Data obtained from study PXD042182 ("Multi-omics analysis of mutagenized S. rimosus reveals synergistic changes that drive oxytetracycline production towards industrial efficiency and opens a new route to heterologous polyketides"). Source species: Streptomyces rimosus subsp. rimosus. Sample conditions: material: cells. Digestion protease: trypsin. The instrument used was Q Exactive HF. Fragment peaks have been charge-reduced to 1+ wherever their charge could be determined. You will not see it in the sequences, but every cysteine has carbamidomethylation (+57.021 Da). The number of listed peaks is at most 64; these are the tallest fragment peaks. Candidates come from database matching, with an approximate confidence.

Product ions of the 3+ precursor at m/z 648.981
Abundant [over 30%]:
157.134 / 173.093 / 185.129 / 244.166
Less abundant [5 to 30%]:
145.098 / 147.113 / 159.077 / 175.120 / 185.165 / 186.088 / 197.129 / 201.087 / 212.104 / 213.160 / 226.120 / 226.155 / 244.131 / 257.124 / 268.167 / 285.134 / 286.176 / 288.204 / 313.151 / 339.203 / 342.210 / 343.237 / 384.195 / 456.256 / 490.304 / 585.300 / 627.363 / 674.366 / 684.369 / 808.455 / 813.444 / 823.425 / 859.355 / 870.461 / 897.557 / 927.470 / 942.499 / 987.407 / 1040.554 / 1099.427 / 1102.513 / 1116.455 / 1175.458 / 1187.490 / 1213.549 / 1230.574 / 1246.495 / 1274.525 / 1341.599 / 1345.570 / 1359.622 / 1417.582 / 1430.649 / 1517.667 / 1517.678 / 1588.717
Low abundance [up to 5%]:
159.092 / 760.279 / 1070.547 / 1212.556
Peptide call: AITAASAEQCEWHFVPK, probability 99%
Mods: only the fixed ones
Molecular formula: C87H129N23O26S
Calculated monoisotopic mass: 1943.9200 Da
Precursor neutral mass: 1943.921 Da
Stretches of unproven order: A1-I2, C10-E11
Explained peaks: int TA-CO (145.098); y1 (147.113); a2 (157.134); int AS (159.077); imm. W (159.092); int TA (173.093); b2 (185.129); int VP (197.129); int AE (201.087); int TAA-H2O (226.120); y2-H2O (226.155); int TAA (244.131); y2 (244.166); b3-H2O (268.167); int HF (285.134); b3 (286.176); b4-H2O (339.203); y3 (343.237); y4 (490.304); y5 (627.363); y6 (813.444); y8 (1102.513); y9-H2O (1212.556); y9-NH3 (1213.549); y9 (1230.574); y10-H2O (1341.599); y10 (1359.622); y11 (1430.649); y12 (1517.678); y13 (1588.717)